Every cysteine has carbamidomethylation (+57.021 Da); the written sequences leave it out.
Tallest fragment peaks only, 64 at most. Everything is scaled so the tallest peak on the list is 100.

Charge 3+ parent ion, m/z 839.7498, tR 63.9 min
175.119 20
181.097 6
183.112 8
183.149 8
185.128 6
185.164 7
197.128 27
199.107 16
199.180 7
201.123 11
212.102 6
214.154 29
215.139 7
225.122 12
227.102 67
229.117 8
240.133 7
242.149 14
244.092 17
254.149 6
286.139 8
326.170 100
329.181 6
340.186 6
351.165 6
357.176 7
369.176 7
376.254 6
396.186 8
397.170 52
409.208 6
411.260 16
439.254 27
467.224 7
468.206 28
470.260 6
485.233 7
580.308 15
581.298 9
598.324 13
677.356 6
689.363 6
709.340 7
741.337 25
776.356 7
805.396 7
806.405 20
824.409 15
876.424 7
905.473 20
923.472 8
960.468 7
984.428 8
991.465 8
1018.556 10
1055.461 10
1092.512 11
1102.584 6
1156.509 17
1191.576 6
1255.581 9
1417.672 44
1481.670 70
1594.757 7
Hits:
- QLGDALPEVIPEVTACM[Oxidation]WDTKK: very high
Mods: oxidation on M17
Monoisotopic mass: 2516.2291 Da
Matched intensity: 81%
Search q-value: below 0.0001
Protein: ABC transporter domain-containing protein (PHATRDRAFT_27838, B7G0T6)
Protein positions: 147-168
Protein's organism: Phaeodactylum tricornutum
Measured neutral mass: 2516.228 Da
Order not fixed by the main ion series: Q1-L2, G3-A5, P7-E8, P11-E12, C16-M17, W18-D19, T20-K22
Ion assignments:
175.119 20 none
181.097 6 none
183.112 8 int(VT-H2O)
183.149 8 none
185.128 6 int(AL)
185.164 7 none
197.128 27 none
199.107 16 int(PE-CO)
199.180 7 none
201.123 11 int(VT)
212.102 6 none
214.154 29 a2
215.139 7 none
225.122 12 b2-NH3
227.102 67 int(PE)
229.117 8 int(EV)
240.133 7 none
242.149 14 b2
244.092 17 int(GDA)
254.149 6 none
286.139 8 int(LGD)
326.170 100 int(PEV)
329.181 6 none
340.186 6 int(LPE)
351.165 6 none
357.176 7 int(LGDA)
369.176 7 none
376.254 6 y3
396.186 8 b4-H2O
397.170 52 b4-NH3
409.208 6 none
411.260 16 none
439.254 27 int(LPEV)
467.224 7 b5-H2O
468.206 28 b5-NH3
470.260 6 none
485.233 7 b5
580.308 15 b6-H2O
581.298 9 b6-NH3
598.324 13 b6
677.356 6 y5
689.363 6 none
709.340 7 y12-CH4SO^2
741.337 25 y12^2
776.356 7 none
805.396 7 none
806.405 20 b8-H2O
824.409 15 b8
876.424 7 none
905.473 20 b9-H2O
923.472 8 b9
960.468 7 y16^2
984.428 8 y7
991.465 8 y8-CH4SO
1018.556 10 b10-H2O
1055.461 10 y8
1092.512 11 y9-CH4SO
1102.584 6 none
1156.509 17 y9
1191.576 6 y10-CH4SO
1255.581 9 y10
1417.672 44 y12-CH4SO
1481.670 70 y12
1594.757 7 y13

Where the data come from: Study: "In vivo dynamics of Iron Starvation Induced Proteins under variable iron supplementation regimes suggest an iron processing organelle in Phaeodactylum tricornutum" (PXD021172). The biological material was derived from Phaeodactylum tricornutum. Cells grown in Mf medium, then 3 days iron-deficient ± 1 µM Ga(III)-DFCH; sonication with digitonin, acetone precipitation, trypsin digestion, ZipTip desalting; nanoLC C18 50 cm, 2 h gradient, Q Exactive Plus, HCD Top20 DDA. The sample: material: cells. Cleavage enzyme: trypsin. The instrument used was Q Exactive Plus.